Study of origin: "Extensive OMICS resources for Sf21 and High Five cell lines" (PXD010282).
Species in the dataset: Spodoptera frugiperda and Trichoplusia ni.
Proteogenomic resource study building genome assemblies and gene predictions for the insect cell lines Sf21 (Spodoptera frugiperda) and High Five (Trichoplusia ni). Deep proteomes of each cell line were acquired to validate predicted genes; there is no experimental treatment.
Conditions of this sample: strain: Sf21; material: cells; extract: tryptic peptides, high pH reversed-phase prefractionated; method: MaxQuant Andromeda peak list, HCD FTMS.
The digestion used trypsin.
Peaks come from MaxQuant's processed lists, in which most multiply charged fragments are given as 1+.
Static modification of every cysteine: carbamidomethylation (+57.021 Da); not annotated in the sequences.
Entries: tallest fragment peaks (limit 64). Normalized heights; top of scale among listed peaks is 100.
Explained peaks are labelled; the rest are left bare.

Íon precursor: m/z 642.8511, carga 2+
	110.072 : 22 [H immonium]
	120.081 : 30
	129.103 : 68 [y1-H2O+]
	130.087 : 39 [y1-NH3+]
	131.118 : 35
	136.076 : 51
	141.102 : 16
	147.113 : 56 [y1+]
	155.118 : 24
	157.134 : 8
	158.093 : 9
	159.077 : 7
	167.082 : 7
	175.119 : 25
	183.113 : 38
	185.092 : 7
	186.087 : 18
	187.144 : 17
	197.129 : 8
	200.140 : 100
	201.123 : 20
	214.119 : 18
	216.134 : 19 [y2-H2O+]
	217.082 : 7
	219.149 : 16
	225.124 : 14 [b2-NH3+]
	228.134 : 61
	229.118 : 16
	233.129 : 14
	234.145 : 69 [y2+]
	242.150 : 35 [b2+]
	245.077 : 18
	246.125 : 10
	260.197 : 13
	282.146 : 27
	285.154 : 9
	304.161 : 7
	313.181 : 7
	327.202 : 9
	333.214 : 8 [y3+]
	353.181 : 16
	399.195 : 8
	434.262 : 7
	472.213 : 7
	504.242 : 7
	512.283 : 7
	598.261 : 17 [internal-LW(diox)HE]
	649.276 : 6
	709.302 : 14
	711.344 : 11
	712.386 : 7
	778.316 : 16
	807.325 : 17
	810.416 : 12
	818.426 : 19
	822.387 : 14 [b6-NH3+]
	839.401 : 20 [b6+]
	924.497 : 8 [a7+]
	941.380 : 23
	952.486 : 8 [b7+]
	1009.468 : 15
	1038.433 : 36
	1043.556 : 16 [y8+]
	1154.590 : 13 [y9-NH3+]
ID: LQLW(diox)HELVSK
Confidence in the match: 0.85
Not ruled out: something else 0.15
Molecular formula: C59H93N15O17 | Calculated mass: 1283.6874 Da | Error: +0.2 ppm | Intensity explained: 33% | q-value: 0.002 | Measured neutral mass: 1283.688 Da